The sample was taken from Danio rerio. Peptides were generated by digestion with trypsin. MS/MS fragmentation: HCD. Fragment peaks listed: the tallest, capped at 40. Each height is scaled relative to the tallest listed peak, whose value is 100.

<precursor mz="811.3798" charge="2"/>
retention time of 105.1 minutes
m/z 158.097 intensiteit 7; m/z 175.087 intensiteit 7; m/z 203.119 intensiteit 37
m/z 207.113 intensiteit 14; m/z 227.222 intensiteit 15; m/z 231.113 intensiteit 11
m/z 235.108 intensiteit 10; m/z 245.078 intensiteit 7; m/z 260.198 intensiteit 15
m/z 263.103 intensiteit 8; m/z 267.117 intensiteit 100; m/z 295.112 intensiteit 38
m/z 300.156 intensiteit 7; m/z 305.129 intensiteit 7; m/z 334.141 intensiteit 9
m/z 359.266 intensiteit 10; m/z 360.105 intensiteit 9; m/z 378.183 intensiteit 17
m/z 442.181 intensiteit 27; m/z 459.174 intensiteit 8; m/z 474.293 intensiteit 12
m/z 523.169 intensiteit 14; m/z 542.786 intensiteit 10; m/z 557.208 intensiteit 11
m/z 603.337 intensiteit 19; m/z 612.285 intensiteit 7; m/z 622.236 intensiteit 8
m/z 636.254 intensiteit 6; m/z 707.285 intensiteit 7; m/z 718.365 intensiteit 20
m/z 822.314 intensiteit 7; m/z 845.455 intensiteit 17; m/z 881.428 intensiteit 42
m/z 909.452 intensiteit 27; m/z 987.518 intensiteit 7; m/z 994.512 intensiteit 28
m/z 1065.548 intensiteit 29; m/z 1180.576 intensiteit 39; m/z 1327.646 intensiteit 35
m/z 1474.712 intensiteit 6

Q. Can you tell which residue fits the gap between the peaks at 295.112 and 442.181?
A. The peaks are 147.069 apart, matching phenylalanine (F) with residue mass 147.068.

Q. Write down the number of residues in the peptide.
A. Its length is 13 residues.

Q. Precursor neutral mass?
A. 1620.745 Da; that is (m/z − 1.00728) times 2.

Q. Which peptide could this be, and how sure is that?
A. M(+15.99)FFDALYDEDVIK (prob. 99%)

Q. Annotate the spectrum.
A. 231.113 is b2-CH4SO, 235.108 is FD-CO internal, 245.078 is DE internal, 260.198 is y2, 263.103 is FD internal, 267.117 is a2, 295.112 is b2, 300.156 is DAL internal, 334.141 is FDA internal, 359.266 is y3, 360.105 is DED internal, 378.183 is b3-CH4SO, 442.181 is b3, 459.174 is DEDV internal, 474.293 is y4, 523.169 is YDED internal, 557.208 is b4, 603.337 is y5, 718.365 is y6, 881.428 is y7, 994.512 is y8, 1065.548 is y9, 1180.576 is y10, 1327.646 is y11, 1474.712 is y12

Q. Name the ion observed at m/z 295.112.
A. That peak, m/z 295.112, is b2: the first 2 residues (MF), charge 1+.